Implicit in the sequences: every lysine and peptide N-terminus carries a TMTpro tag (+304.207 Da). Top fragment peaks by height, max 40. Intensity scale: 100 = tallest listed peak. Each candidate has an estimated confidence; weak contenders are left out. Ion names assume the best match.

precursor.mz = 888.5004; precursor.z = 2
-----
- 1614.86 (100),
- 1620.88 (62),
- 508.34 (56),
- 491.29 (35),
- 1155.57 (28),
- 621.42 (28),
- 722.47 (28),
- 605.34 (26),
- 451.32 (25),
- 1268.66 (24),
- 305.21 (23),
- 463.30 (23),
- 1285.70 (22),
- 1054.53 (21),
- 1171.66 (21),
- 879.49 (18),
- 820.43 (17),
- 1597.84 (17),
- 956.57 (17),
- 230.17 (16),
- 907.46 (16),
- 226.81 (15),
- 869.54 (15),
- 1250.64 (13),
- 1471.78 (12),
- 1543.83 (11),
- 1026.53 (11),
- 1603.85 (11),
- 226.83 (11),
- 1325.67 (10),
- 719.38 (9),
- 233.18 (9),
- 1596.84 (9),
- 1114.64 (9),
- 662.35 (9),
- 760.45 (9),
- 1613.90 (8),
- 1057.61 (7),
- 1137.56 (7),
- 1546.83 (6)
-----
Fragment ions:
y1+ 451.32
y2+ 508.34
y3+ 621.42
y4+ 722.47
y5+ 869.54
y6+ 956.57
y7+ 1057.61
y8+ 1114.64
y9+ 1171.66
y10+ 1285.70
b1+ 491.29
b2+ 605.34
b3+ 662.35
b4+ 719.38
b5+ 820.43
b6+ 907.46
b7+ 1054.53
b8+ 1155.57
b9+ 1268.66
b10+ 1325.67
b8-H2O+ 1137.56
b9-H2O+ 1250.64
a1+ 463.30
a7+ 1026.53
precursor-H2O++ 879.49
tag ion 305.21
Suggested sequence: WNGGTSFTLGK (99%)
PTMs: only the fixed ones
Chemical formula: C69[13C]14H128N16[15N]4O22
Precursor error: -0.0 ppm
Share of listed intensity explained: 64%
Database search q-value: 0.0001
From protein: Uncharacterized protein (Bd3000, Q6MIZ4)
Position in protein: 217-227
Organism: Bdellovibrio bacteriovorus
Order not fixed by the main ion series: none

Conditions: The sample under study is from Bdellovibrio bacteriovorus HD100. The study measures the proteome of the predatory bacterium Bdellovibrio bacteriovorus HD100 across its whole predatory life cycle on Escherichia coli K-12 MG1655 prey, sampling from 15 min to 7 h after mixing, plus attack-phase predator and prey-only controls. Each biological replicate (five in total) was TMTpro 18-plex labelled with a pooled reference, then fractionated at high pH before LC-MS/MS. Sample conditions: strain: HD100 and K-12 MG1655; material: cell pellet; genotype: wild type; medium: Ca/HEPES buffer. The peptides come from proteins digested with trypsin. Note that the instrument was Orbitrap Fusion Lumos.